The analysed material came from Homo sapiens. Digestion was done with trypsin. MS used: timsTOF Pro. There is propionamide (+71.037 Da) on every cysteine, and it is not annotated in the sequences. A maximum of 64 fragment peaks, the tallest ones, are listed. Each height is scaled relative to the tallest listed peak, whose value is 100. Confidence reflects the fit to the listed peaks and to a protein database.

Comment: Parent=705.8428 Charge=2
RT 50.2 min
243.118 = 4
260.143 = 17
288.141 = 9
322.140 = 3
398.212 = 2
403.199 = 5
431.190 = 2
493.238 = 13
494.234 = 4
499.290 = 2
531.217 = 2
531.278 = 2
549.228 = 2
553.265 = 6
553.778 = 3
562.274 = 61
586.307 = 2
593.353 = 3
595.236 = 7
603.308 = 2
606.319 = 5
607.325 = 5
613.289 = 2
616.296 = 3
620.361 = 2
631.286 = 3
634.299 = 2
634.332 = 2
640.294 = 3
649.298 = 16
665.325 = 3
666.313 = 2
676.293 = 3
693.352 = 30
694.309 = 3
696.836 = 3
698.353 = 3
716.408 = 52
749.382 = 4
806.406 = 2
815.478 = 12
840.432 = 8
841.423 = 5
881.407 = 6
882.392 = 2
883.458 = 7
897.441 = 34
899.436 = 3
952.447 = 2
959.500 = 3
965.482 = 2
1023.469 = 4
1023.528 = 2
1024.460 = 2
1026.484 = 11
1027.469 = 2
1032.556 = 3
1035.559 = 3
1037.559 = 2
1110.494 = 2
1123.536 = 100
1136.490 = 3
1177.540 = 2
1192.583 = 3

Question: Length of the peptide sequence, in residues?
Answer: It has 13 residues.

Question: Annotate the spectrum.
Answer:
mz,ion
493.238,y5
606.319,y6 +L
693.352,y7 +S
840.432,y8 +F
897.441,y9 +G
1026.484,y10 +E
1123.536,y11 +P
562.274,y11^2+
649.298,y12^2+ +C
288.141,b2 +LC
553.265,y11-H2O^2+
640.294,y12-H2O^2+
260.143,a2
696.836,precursor-H2O^2+
431.190,internal PEGF

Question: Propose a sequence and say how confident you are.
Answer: LCPEGFSLSSSGR
Confidence in the match: 99%

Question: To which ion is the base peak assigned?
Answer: Peak at m/z 1123.536, assigned y11: the last 11 residues (PEGFSLSSSGR), charge 1+.

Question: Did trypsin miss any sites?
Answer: Missed cleavages: none.